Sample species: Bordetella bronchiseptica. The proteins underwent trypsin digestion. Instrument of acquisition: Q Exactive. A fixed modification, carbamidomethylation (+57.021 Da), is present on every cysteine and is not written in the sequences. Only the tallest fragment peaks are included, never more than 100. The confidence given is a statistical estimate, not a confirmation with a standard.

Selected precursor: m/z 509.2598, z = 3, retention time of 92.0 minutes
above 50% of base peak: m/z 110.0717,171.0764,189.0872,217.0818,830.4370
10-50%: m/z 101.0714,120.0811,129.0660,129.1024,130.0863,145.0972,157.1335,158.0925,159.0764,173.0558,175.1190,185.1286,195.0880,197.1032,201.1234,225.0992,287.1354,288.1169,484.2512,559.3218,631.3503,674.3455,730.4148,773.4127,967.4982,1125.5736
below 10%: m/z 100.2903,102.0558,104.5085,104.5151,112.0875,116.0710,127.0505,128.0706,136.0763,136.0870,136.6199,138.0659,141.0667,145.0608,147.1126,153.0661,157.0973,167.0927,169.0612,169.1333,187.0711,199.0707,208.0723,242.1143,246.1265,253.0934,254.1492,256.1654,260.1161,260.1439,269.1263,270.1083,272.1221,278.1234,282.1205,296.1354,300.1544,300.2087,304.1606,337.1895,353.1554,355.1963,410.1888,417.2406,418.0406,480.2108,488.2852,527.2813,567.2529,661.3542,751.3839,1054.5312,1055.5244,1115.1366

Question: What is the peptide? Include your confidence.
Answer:
1. TDAIASHGVDAAIER: 99%

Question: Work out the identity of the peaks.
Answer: [(102.0558, "E immonium"), (110.0717, "H immonium"), (112.0875, "R-17 immonium"), (129.1024, "int. GV-28"), (141.0667, "int. AS-18"), (157.0973, "int. GV"), (157.1335, "int. AI-28"), (158.0925, "y(1)-17"), (159.0764, "int. AS"), (167.0927, "int. HG-28"), (175.1190, "y(1)"), (185.1286, "int. AI"), (187.0711, "int. DA"), (189.0872, "a(2)"), (195.0880, "int. HG"), (197.1032, "int. SH-28"), (199.0707, "b(2)-18"), (217.0818, "b(2)"), (225.0992, "int. SH"), (256.1654, "int. AIA"), (270.1083, "b(3)-18"), (272.1221, "int. GVD"), (278.1234, "int. ASH-18"), (282.1205, "int. SHG"), (287.1354, "y(2)-17"), (288.1169, "b(3)"), (296.1354, "int. ASH"), (300.1544, "int. DAI"), (304.1606, "y(2)"), (353.1554, "int. ASHG"), (417.2406, "y(3)"), (484.2512, "y(9)^2"), (488.2852, "y(4)"), (559.3218, "y(5)"), (674.3455, "y(6)"), (773.4127, "y(7)"), (830.4370, "y(8)"), (967.4982, "y(9)"), (1054.5312, "y(10)"), (1125.5736, "y(11)")]

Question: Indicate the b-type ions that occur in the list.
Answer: b2 and b3.